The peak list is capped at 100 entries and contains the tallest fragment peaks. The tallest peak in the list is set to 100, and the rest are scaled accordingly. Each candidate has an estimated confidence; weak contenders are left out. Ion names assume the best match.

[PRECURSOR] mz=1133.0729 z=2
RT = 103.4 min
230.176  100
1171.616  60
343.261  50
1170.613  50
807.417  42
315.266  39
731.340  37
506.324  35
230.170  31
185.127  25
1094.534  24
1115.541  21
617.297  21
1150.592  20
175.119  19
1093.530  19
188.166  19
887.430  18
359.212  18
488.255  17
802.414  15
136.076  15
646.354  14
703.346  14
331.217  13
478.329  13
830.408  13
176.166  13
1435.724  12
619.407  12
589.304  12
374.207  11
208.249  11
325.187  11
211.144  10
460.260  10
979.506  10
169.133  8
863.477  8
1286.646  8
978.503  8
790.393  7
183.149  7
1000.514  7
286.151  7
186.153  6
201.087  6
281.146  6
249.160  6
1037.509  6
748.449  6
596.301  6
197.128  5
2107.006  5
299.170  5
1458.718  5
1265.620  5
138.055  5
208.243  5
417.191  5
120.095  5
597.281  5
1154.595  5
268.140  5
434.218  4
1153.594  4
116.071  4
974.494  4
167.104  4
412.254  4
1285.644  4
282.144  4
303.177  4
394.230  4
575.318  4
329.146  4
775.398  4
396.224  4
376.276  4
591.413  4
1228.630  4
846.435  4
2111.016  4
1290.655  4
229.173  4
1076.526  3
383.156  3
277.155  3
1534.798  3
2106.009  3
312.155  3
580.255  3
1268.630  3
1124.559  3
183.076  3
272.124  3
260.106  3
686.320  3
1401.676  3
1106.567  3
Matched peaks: 175.119 is y1 +R; 303.177 is y2 +Q; 434.218 is y3 +M; 597.281 is y4 +Y; 807.417 is y6 +PL; 1037.509 is y8 +TE; 1150.592 is y9 +I; 1265.620 is y10 +D; 1435.724 is y12 +GI; 1534.798 is y13 +V; 359.212 is b1 +(+229.16)-E; 488.255 is b2 +E; 617.297 is b3 +E; 731.340 is b4 +N; 830.408 is b5 +V; 887.430 is b6 +G; 1000.514 is b7 +I; 1115.541 is b8 +D; 1228.630 is b9 +I; 1458.718 is b11 +TE; 286.151 is y2-NH3; 417.191 is y3-NH3; 580.255 is y4-NH3; 790.393 is y6-NH3; 331.217 is a1; 460.260 is a2; 589.304 is a3; 703.346 is a4; 802.414 is a5; 1124.559 is precursor-NH3^2; 374.207 is int. PLY; 136.076 is imm Y; 230.170 is intact tag
Possible peptides:
1) (+229.16)-EEENVGIDITEPLYMQR - 99%
Calculated mass: 2264.1198 Da
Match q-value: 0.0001
Protein match: DNA replication licensing factor MCM4 (MCM4, P33991)
Protein's organism: Homo sapiens
Stretches of unproven order: T10-E11, P12-L13

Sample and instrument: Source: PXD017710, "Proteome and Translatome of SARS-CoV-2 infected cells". The sample originates from Homo sapiens. Recorded for this sample: run type: fraction series; material: cells; fraction: 1. The digest was prepared with trypsin. For these measurements the instrument was Q Exactive HF and fragmentation was done by HCD.